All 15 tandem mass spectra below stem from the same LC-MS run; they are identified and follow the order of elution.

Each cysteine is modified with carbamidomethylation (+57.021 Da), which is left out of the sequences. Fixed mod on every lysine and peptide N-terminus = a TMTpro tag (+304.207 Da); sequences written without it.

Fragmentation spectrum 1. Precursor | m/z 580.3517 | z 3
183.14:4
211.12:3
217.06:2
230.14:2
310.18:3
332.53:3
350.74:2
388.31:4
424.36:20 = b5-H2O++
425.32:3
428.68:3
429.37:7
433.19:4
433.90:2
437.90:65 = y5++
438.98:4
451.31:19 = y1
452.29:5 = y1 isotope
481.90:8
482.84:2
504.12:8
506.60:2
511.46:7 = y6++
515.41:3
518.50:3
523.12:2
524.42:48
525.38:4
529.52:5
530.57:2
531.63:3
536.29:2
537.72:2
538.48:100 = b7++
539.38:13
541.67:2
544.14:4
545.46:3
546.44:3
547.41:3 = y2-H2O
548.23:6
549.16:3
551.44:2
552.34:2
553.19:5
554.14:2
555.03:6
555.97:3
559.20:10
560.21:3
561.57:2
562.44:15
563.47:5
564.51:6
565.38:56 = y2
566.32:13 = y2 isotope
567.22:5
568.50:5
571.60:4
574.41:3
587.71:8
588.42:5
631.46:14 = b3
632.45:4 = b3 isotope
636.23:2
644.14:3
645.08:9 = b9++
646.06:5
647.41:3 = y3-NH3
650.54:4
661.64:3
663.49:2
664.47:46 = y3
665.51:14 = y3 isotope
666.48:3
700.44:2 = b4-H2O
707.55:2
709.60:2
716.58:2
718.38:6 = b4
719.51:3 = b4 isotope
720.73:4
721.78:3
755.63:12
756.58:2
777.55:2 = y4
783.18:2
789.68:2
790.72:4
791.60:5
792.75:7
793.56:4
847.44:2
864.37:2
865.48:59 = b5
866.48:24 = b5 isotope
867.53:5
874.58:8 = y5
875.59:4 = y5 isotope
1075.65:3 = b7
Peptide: NVLSM[Oxidation]PIVNK
How sure: 99%
Bond coverage: 7 of 9
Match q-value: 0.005

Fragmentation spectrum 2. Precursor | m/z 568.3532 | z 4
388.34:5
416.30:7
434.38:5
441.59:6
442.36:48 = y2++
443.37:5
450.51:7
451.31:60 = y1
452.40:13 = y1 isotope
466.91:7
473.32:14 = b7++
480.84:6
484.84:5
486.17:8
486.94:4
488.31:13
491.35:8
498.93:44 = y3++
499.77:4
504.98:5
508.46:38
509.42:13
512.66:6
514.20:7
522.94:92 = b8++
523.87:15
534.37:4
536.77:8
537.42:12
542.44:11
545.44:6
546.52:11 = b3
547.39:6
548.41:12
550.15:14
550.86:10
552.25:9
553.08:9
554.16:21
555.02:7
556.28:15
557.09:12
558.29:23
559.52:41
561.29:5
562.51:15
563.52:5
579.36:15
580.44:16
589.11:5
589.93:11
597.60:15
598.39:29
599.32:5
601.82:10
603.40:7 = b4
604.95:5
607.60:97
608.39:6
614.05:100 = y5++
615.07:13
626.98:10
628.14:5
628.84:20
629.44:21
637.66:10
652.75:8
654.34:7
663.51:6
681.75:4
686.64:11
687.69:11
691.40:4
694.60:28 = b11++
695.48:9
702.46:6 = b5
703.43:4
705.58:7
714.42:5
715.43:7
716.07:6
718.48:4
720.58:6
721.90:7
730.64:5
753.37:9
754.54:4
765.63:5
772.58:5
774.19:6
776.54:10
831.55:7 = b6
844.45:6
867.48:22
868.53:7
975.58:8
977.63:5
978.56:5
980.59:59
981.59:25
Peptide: GLAGVENVTELKK
How sure: 99%
Bond coverage: 9 of 12
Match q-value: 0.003

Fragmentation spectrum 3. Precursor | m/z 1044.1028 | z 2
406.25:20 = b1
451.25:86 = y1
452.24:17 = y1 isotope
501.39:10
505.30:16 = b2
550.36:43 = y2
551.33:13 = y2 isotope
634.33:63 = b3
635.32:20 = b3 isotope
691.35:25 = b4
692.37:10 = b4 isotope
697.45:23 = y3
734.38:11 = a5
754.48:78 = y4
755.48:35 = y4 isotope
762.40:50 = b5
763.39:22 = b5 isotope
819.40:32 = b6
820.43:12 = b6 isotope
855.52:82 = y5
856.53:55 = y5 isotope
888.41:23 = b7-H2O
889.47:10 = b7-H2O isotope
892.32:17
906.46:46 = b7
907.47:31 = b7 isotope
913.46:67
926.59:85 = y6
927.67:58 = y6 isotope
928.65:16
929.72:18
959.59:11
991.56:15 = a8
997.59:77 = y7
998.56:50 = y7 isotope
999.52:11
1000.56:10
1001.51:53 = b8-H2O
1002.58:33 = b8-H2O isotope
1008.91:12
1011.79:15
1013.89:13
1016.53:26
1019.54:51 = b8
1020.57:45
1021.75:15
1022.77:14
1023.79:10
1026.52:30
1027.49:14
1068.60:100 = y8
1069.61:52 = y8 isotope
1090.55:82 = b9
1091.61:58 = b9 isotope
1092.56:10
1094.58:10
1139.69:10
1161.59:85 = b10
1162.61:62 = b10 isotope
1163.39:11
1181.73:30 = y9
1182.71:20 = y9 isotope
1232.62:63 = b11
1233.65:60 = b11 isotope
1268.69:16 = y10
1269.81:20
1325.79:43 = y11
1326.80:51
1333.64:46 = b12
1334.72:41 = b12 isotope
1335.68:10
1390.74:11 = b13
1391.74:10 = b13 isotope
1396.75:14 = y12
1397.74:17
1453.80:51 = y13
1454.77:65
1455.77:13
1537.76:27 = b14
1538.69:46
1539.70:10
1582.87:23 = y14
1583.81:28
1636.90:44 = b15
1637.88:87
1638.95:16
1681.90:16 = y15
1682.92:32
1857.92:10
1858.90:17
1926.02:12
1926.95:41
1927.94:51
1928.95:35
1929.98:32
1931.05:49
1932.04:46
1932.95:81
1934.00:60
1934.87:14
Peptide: TVEGAGSIAAATGFVK
How sure: 99%
Bond coverage: 15 of 15
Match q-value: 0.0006

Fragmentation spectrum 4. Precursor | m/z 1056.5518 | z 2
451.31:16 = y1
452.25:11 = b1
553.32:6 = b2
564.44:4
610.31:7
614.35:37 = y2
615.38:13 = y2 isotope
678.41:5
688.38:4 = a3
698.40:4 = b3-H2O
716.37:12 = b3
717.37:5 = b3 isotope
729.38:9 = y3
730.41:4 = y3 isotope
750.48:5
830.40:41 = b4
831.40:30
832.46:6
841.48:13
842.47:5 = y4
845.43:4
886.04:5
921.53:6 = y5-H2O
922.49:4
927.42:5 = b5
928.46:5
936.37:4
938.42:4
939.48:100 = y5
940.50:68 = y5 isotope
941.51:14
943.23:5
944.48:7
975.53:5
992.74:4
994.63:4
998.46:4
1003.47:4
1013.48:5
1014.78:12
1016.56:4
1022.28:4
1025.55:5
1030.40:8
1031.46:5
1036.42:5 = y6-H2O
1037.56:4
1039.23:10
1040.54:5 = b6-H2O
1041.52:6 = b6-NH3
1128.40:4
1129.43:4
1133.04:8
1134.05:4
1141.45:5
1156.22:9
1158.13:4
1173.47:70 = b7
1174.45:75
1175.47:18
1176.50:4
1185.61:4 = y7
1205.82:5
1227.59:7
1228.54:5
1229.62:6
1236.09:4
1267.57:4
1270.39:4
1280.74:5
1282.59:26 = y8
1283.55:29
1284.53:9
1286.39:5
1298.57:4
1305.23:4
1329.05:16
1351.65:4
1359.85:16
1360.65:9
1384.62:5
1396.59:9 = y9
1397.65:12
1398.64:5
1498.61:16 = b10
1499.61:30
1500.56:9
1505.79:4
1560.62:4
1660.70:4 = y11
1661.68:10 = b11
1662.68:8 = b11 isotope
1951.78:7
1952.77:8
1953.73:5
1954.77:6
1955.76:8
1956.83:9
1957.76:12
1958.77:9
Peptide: FTYNPMDPLDYK
How sure: 99%
Bond coverage: 10 of 11
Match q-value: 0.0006

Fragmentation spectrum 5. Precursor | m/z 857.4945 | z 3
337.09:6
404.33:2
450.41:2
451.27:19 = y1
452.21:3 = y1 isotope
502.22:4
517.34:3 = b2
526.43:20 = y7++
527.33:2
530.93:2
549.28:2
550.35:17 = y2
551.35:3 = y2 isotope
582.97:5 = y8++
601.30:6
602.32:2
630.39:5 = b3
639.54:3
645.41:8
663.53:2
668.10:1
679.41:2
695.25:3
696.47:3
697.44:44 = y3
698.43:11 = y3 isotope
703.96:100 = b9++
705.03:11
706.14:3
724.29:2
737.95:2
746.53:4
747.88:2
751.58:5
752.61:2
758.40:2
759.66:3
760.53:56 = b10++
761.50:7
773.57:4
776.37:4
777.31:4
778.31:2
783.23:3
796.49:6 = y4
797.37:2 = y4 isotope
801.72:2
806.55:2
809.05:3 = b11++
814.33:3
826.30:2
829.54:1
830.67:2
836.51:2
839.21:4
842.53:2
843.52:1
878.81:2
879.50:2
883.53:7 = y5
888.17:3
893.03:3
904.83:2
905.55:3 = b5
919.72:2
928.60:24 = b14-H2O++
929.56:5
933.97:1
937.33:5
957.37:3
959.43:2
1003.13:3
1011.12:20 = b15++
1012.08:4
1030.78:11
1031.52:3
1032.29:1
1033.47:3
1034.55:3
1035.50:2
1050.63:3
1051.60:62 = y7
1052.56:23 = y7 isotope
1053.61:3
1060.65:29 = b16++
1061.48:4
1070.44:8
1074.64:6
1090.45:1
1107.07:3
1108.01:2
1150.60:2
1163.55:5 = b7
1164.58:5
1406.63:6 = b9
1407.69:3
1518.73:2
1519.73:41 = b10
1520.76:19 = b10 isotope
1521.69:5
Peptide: VLIFQEENEIPASVFVK
How sure: 99%
Bond coverage: 12 of 16
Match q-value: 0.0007

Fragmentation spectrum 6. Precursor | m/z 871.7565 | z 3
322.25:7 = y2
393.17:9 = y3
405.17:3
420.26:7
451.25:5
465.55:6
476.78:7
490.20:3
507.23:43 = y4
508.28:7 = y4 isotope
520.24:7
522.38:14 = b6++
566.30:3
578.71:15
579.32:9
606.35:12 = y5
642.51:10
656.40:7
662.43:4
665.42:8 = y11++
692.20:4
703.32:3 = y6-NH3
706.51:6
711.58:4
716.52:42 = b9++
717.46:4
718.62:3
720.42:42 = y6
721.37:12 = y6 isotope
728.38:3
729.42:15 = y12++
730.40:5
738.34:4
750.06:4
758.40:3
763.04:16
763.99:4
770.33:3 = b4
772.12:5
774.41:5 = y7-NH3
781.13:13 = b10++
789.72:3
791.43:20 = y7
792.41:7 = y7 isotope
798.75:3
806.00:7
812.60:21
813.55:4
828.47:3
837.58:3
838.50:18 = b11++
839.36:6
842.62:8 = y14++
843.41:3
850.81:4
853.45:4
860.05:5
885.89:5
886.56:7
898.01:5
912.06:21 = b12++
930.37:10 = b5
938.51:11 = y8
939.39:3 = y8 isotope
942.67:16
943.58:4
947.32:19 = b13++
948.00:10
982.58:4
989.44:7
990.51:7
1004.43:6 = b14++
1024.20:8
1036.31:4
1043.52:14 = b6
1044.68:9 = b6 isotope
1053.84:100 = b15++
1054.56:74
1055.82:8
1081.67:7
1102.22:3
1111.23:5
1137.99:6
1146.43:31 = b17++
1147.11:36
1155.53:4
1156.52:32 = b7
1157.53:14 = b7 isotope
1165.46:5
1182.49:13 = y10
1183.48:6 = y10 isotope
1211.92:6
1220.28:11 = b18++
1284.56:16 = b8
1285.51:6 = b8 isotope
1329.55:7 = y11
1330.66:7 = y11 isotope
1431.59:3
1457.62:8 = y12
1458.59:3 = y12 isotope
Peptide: YGMNCLIQFEDFANVNAFR
How sure: 99%
Bond coverage: 15 of 18
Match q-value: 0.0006

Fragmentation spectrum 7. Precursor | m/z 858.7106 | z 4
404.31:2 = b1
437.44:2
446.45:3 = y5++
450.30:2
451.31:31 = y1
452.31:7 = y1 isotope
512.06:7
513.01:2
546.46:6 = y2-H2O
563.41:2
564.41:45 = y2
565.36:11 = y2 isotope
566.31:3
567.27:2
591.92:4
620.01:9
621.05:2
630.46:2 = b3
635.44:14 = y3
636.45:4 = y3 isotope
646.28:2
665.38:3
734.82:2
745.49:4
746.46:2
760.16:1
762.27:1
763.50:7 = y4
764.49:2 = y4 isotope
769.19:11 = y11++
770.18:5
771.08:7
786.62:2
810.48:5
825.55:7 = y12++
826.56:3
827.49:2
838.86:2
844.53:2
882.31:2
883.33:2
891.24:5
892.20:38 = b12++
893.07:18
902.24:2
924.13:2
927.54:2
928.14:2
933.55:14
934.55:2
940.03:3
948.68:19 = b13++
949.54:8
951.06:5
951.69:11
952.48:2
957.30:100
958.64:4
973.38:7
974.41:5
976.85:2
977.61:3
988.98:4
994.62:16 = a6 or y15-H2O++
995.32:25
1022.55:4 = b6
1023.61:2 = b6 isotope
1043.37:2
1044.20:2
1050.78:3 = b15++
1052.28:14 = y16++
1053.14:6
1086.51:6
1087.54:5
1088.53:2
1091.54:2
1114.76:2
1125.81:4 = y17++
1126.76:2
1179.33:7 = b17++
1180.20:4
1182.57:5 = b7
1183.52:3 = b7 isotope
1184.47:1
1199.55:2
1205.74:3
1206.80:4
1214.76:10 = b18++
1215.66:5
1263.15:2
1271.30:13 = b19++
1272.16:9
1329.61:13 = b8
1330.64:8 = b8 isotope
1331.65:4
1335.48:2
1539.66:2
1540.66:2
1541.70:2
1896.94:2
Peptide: VLLDNYCFPENLLGM[Oxidation]QEAIQQAIK
How sure: 99%
Bond coverage: 15 of 23
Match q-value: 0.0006

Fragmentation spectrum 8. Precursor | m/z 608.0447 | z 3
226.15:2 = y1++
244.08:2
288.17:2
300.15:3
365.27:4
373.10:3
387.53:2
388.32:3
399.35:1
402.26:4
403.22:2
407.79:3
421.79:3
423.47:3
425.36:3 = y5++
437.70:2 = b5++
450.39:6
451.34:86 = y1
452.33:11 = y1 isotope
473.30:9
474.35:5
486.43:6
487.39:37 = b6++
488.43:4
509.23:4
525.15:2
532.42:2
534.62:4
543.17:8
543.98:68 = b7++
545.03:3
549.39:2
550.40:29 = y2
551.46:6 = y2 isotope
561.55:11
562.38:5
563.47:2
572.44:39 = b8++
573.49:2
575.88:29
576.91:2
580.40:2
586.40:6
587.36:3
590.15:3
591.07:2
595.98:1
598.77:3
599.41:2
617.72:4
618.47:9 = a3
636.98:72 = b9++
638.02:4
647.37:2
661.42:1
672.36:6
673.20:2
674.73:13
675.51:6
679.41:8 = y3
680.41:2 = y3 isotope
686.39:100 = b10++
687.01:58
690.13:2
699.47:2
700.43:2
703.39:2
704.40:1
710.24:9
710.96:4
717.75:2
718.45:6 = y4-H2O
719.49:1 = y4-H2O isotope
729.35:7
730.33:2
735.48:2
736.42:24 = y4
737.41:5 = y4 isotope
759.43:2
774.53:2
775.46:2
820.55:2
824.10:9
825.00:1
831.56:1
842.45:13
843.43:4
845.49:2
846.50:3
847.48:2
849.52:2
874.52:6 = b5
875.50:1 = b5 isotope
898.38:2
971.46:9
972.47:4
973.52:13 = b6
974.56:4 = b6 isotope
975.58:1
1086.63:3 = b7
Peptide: LDILDVLGEVK
How sure: 99%
Bond coverage: 6 of 10
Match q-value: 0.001

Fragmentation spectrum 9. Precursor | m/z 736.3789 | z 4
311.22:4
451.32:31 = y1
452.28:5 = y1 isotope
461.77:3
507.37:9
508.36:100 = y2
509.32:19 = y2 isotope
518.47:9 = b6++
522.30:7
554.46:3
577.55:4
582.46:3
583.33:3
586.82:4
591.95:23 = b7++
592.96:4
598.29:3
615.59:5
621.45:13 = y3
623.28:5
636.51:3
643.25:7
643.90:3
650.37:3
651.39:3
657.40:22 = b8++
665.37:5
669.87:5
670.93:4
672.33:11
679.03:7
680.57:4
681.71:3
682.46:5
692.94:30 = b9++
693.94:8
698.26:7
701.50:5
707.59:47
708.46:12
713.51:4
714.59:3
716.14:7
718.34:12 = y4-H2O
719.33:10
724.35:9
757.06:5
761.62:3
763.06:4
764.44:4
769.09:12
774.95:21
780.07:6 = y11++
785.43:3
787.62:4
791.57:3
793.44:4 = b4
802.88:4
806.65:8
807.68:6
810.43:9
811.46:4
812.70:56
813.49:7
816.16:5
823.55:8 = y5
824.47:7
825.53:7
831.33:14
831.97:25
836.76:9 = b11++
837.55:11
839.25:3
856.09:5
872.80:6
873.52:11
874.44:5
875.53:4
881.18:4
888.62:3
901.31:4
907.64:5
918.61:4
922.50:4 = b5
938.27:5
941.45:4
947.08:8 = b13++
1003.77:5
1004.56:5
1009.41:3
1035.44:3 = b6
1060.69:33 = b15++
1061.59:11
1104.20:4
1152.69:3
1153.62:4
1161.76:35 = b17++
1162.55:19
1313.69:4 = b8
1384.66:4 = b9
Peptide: DYPLELFMAQCYGNISDLGK
How sure: 99%
Bond coverage: 12 of 19
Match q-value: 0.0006

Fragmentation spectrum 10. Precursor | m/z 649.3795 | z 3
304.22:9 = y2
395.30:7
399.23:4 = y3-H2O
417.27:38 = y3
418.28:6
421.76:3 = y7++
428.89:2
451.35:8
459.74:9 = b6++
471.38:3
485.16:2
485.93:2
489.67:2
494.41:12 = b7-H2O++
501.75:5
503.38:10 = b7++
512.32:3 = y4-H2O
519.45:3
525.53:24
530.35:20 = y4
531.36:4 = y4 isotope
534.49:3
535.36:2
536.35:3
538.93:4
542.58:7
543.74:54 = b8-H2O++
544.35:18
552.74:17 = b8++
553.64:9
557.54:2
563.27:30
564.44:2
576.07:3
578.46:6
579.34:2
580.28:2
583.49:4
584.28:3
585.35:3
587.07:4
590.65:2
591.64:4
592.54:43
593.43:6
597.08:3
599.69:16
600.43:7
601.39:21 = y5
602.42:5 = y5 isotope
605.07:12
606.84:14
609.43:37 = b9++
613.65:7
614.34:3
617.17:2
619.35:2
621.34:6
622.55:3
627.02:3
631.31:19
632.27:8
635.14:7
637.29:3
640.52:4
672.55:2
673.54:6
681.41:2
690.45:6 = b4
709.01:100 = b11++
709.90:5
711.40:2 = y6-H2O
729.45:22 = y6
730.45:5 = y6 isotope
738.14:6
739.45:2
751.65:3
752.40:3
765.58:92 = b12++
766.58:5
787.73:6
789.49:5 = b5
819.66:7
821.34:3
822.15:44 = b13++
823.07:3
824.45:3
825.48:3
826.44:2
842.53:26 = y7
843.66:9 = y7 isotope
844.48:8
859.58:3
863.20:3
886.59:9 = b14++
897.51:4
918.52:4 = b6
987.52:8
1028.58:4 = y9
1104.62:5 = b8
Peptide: LGTNVESVLQAIIER
How sure: 99%
Bond coverage: 11 of 14
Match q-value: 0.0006

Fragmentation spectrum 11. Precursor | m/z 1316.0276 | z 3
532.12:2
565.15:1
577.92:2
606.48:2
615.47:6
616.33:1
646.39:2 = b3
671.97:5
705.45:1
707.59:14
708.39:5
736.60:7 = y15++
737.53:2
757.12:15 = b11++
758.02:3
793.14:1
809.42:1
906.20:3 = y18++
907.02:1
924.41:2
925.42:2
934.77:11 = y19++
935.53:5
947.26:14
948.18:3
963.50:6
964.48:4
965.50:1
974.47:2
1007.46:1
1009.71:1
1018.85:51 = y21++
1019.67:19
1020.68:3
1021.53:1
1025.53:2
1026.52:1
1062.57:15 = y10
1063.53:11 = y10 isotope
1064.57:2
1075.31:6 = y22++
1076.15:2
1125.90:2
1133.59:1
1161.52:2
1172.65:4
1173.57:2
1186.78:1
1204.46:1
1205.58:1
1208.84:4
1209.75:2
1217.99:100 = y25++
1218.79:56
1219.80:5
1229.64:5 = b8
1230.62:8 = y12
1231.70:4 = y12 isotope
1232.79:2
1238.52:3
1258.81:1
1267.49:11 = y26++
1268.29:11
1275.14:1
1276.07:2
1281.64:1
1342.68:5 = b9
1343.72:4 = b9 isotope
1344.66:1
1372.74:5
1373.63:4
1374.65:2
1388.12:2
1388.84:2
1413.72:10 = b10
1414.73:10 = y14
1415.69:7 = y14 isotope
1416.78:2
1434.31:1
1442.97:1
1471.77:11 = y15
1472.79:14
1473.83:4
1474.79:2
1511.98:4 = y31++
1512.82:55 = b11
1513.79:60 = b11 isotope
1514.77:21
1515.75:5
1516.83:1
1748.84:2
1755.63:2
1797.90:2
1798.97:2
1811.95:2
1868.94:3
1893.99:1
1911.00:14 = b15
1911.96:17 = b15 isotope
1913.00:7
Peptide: NLNYDTFGLAVPSTLPAGPEIGPSPAPPYGLFVGGR
How sure: 99%
Bond coverage: 14 of 35
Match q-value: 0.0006

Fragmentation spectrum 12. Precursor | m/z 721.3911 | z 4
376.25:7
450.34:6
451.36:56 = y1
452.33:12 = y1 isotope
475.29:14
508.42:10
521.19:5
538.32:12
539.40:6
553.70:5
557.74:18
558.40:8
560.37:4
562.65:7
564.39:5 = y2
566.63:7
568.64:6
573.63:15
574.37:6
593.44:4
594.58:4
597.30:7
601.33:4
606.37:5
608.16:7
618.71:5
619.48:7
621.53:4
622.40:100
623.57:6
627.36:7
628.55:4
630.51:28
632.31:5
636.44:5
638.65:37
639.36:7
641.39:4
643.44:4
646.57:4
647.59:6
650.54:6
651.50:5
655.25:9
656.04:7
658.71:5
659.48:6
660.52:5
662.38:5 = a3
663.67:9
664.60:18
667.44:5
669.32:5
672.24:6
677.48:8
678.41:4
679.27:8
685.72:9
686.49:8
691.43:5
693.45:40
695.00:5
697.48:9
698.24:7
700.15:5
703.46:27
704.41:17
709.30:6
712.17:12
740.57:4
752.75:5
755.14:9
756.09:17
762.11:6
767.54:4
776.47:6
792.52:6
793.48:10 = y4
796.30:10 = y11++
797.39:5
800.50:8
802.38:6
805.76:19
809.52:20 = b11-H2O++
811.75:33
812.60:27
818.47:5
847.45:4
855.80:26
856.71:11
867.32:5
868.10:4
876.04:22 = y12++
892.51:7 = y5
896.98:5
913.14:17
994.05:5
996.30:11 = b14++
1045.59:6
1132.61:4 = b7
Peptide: EQQIETVCETIQNLVDNIK
How sure: 90%
Bond coverage: 6 of 18
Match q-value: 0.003

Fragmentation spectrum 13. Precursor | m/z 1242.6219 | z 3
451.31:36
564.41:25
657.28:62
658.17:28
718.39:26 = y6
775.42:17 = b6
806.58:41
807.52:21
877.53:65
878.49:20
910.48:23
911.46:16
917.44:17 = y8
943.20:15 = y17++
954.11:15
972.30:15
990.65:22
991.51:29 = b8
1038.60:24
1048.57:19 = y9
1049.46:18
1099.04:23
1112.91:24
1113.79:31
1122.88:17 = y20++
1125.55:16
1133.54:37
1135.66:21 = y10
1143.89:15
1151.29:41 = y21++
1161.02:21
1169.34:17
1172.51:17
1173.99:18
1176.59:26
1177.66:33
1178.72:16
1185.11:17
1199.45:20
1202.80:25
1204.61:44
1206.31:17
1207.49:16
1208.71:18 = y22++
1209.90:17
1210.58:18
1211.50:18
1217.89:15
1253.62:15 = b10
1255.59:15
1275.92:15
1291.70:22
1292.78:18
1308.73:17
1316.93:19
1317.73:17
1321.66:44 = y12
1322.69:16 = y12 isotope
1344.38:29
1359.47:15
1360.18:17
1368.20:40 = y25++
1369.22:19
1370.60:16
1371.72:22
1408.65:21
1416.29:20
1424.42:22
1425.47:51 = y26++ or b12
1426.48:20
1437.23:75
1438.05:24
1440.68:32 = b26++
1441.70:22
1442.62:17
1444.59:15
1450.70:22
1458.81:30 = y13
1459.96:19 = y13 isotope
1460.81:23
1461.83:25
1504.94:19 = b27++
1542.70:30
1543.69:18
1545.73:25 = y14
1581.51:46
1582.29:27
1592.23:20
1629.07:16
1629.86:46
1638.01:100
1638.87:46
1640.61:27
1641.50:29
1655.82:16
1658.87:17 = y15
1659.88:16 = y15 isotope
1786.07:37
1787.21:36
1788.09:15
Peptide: GTGGVVTDFDGDGMLDLILSHGESMAQPLSVFR
How sure: 99%
Bond coverage: 16 of 32
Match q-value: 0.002

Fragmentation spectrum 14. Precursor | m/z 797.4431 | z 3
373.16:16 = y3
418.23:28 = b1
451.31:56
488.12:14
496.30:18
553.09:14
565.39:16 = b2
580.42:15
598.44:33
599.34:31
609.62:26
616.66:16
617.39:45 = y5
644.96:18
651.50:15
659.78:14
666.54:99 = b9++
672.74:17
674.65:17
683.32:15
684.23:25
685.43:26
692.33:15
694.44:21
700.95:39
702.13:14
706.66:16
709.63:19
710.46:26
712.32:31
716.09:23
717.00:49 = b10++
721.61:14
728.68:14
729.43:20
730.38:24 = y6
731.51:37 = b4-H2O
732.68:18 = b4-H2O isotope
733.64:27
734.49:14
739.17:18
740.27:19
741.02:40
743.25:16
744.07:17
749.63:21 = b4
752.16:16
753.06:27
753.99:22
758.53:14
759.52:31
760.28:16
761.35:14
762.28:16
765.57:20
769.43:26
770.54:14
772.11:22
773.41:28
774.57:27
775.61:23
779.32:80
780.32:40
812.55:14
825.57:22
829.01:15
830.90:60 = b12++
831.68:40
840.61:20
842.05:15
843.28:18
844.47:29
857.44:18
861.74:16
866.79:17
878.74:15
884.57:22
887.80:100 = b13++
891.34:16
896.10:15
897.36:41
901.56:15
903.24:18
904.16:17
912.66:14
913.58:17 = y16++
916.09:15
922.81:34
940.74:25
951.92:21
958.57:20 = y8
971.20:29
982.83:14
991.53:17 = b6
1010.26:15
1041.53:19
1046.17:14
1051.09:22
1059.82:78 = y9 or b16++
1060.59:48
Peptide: IFPSLELNITDLLEDTPR
How sure: 99%
Bond coverage: 9 of 17
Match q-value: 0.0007

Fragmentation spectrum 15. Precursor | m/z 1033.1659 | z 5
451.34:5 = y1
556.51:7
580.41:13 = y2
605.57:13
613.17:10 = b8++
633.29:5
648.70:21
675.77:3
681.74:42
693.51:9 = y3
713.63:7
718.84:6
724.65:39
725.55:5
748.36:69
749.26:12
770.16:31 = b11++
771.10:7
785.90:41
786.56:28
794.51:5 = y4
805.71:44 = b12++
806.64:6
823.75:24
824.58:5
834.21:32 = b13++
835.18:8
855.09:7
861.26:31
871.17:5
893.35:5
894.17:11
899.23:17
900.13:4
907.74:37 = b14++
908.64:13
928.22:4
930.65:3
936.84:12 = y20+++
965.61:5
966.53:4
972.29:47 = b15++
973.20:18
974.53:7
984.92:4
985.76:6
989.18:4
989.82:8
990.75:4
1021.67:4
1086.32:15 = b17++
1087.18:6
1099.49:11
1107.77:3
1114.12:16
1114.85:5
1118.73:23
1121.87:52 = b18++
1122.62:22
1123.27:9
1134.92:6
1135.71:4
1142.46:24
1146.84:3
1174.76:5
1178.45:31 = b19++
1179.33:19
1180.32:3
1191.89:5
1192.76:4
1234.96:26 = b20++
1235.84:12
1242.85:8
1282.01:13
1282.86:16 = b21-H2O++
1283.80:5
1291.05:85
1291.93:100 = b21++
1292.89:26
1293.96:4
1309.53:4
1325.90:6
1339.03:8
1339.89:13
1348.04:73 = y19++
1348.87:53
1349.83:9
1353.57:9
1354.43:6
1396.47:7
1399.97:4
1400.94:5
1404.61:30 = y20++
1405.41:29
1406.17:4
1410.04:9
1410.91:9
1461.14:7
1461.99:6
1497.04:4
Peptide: LNLIHSEISNLAGFEVEAIINPTNADIDLKDDLGNTLEK
How sure: 99%
Bond coverage: 15 of 38
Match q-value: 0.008

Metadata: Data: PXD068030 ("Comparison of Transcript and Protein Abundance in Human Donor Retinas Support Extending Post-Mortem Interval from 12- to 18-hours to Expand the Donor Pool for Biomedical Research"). Biological source: Homo sapiens. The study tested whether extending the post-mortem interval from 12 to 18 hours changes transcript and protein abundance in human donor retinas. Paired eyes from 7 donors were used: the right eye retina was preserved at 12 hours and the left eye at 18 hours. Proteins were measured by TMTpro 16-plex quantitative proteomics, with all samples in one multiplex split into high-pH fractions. Conditions of this sample: material: retina (macular punch inferior to fovea); mixed in multiplex: post-mortem interval 12 h and 18 h, 7 donors; fraction: high pH fraction 31% acetonitrile. Proteolytic enzyme: trypsin. Spectra from Orbitrap Eclipse, fragmentation method CID. The fragment scans are low resolution (about ±0.5 m/z).